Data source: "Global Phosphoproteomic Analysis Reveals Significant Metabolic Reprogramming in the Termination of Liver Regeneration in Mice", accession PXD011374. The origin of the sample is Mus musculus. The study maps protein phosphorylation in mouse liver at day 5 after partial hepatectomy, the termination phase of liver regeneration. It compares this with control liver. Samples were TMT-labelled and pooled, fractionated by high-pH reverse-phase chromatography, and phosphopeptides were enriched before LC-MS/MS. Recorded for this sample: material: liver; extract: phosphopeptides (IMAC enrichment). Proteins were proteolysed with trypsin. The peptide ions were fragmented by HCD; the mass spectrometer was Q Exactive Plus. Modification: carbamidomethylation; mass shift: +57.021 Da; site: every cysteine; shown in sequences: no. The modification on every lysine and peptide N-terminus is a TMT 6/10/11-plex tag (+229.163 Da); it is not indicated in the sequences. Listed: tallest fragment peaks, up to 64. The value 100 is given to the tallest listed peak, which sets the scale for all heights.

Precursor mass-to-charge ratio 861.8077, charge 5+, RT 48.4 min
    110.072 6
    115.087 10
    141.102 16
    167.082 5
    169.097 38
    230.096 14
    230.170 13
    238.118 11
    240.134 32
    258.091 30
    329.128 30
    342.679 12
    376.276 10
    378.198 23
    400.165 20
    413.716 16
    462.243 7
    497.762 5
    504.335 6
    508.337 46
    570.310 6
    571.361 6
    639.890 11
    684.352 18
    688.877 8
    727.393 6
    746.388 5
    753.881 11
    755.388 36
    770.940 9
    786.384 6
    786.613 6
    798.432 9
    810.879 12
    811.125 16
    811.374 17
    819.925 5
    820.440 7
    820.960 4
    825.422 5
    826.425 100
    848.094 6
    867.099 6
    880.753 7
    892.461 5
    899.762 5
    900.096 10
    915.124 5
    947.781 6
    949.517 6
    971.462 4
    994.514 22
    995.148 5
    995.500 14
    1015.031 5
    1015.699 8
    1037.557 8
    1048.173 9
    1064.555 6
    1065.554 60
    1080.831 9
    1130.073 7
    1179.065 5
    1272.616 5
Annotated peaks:
y1 +K: 376.276
y2 +Q: 504.335
y5^2+ +PGK: 508.337
y8^2+ +HGS(+79.97): 688.877
y9^2+ +D: 746.388
y10^2+ +F: 819.925
y16^2+: 1179.065
y16^3+: 786.384
y19^3+ +PAD: 880.753
y20^3+ +G: 899.762
y22^3+ +GS: 947.781
y23^3+ +A: 971.462
y26^3+ +PCA: 1080.831
b4: 570.310
b6 +GG: 684.352
b7 +A: 755.388
b8 +A: 826.425
b10 +PA: 994.514
b11 +A: 1065.554
y7-98^2+: 571.361
y8-98^2+: 639.890
y10-98^2+: 770.940
y13-98^2+: 949.517
y14-98^2+: 1015.031
y16-98^2+: 1130.073
a7: 727.393
a8: 798.432
a11: 1037.557
AP-28 internal: 141.102
AP internal: 169.097
PC-28 internal: 230.096
AAP internal: 240.134
PC internal: 258.091
APC internal: 329.128
FDH internal: 400.165
imm H: 110.072
whole tag: 230.170
y20^3+ iso1: 900.096
Proposed peptide: GGPEGGAAPAAPCAAGSGPADTEMEEVFDHGS(+79.97)PGKQK (prob. 99%)
Modifications: phosphorylation on S32
Molecular formula: C171[13C]12H286N46[15N]3O64PS2
Mass error: -2.4 ppm
Intensity explained: 73%
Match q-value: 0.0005
Protein match: SWI/SNF-related matrix-associated actin-dependent regulator of chromatin subfamily A member 5 (Smarca5, Q91ZW3)
Location: 34-70
Observed mass: 4304.002 Da
Residues the ladder does not order: G1-E4, P9-A10, P12-A14, G16-S17, P19-D21, T22-V27, H30-S32, P33-K35